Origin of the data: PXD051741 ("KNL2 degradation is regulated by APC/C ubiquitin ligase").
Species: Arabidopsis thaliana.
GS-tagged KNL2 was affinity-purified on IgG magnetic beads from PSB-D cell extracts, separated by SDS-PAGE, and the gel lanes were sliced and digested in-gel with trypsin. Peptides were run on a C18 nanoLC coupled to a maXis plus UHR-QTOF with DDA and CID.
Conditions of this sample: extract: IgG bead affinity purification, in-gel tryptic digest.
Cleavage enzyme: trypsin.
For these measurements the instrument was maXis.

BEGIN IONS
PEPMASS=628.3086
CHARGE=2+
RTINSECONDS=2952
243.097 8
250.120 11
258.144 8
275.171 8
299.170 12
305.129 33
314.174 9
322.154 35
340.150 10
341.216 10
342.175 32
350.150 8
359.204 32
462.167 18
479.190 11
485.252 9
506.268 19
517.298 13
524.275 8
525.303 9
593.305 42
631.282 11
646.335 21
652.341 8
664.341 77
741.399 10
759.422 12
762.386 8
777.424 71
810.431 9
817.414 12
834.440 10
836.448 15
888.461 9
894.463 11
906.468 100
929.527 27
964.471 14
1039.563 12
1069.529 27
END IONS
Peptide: WYEIASFPSR [99%]
Modifications: none
Theoretical neutral mass: 1254.6033 Da
Mass error: -0.5 ppm
Explained intensity: 61%
Measured neutral mass: 1254.603 Da
Order taken from the database: P8-R10
Peak identities: y3 at 359.20, y4 at 506.27, y5 at 593.31, y6 at 664.34, y7 at 777.42, y8 at 906.47, y9 at 1069.53, b2 at 350.15, b3 at 479.19, y3-NH3 at 342.18, y6-H2O at 646.34, y7-H2O at 759.42, y8-H2O at 888.46, a2 at 322.15